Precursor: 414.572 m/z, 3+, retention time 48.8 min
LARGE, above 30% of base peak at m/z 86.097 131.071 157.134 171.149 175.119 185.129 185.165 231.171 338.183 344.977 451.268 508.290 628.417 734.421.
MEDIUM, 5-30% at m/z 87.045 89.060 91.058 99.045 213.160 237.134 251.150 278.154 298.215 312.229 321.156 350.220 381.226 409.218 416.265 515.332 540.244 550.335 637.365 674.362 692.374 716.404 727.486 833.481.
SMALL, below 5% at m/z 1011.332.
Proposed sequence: ASLHVPSVLYR (confidence 99%)
Modifications: none
Molecular formula: C57H92N16O15
Calculated mass: 1240.6928 Da
Intensity explained: 52%
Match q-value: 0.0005
Protein: High molecular weight rhoptry protein 3 (RhopH3, Q8I395)
Taxon: Plasmodium falciparum
Residues whose order the peaks leave open: A1-H4
Annotation: 86.097 [imm L/I]; 175.119 [y1]; 185.165 [int(VL-CO)]; 213.160 [int(VL)]; 237.134 [int(HV)]; 251.150 [int(LH)]; 321.156 [y2-NH3]; 338.183 [y2]; 350.220 [int(LHV)]; 381.226 [a4]; 409.218 [b4]; 451.268 [y3]; 508.290 [b5]; 550.335 [y4]; 637.365 [y5]; 674.362 [b7-H2O]; 692.374 [b7]; 716.404 [y6-H2O]; 734.421 [y6]; 833.481 [y7]

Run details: The biological material was derived from Plasmodium falciparum 3D7. Proteolysis: trypsin. The measurements used Q Exactive HF-X as the mass spectrometer and HCD for fragmentation.